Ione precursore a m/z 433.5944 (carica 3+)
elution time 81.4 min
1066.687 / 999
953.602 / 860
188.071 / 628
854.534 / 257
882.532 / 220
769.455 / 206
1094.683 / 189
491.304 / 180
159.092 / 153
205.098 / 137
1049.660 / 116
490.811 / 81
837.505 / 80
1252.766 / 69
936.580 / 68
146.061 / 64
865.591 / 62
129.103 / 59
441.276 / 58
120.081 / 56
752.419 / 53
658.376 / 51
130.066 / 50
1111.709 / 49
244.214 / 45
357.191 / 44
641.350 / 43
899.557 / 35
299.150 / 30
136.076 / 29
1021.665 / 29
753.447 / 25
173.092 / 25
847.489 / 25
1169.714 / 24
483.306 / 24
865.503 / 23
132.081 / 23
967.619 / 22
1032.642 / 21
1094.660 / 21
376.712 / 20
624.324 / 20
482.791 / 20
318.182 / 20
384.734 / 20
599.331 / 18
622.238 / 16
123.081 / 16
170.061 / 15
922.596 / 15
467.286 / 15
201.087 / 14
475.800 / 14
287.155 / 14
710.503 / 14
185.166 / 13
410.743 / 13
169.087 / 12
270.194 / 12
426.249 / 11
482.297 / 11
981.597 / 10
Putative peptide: AERGARKIVLW
Probability correct: 99%
Other possibilities: n/a
Chemical formula: C59H99N19O14 | Monoisotopic mass: 1297.7619 Da | Protein: Short-chain dehydrogenase/reductase 3 (DHRS3, O75911) | Protein positions: 59-69 | Species: Homo sapiens | Observed mass: 1297.761 Da | Order not fixed by the main ion series: A1-E2, G4-R6
Marked peaks:
1066.687 a10
953.602 a9
854.534 a8
882.532 b8
769.455 b7
1094.683 b10
491.304 b9^2
159.092 immonium W
205.098 y1
752.419 b7-17
357.191 b3
641.350 b6
173.092 a2
865.503 b8-17
376.712 b7-17^2
624.324 b6-17
482.791 b9-17^2
318.182 y2
201.087 b2
482.297 b9-18^2
981.597 b9

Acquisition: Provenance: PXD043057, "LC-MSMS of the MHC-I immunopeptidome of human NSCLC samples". Origin (species): Homo sapiens. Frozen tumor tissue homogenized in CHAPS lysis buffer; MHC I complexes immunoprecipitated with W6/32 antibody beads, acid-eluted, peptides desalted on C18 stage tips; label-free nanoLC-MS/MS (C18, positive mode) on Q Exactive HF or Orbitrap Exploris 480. Sample conditions: material: lung tumor tissue; clinical group: non-small cell lung carcinoma; extract: MHC class I immunoprecipitation (W6/32), eluted peptides. Proteolytic digestion was not part of the sample preparation.